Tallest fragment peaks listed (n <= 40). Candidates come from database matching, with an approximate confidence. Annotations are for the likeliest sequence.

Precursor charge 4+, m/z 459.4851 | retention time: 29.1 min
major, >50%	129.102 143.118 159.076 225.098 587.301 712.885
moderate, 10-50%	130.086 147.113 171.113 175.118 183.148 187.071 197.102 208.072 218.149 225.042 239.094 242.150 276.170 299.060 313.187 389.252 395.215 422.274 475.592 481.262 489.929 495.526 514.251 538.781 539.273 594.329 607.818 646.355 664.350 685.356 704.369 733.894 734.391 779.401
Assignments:
147.113 y1 +K
422.274 y3 +FK
779.401 y7
607.818 y11 2+
664.350 y12 2+ +L
712.885 y13 2+ +P
475.592 y13 3+
187.071 b2 +DA
129.102 y1-H2O
130.086 y1-NH3
514.251 y9-NH3 2+
704.369 y13-NH3 2+
159.076 a2
First choice: DASHPLGLQHNDGAFKK (confidence 90%)
Calculated mass: 1833.9122 Da | Error: -0.5 ppm | Share of listed intensity explained: 39% | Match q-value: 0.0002 | Taxon: Mus musculus

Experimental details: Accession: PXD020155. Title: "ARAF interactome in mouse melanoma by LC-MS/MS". Sample origin: Mus musculus. Conditions of this sample: strain: NRAS-mutated mouse melanoma cells; material: cultured melanoma cells; medium: HAM F-12 with 10% fetal bovine serum; extract: anti-ARAF immunoprecipitation, on-bead tryptic digest. Protease used: trypsin. Which instrument and fragmentation? Q Exactive HF-X and HCD.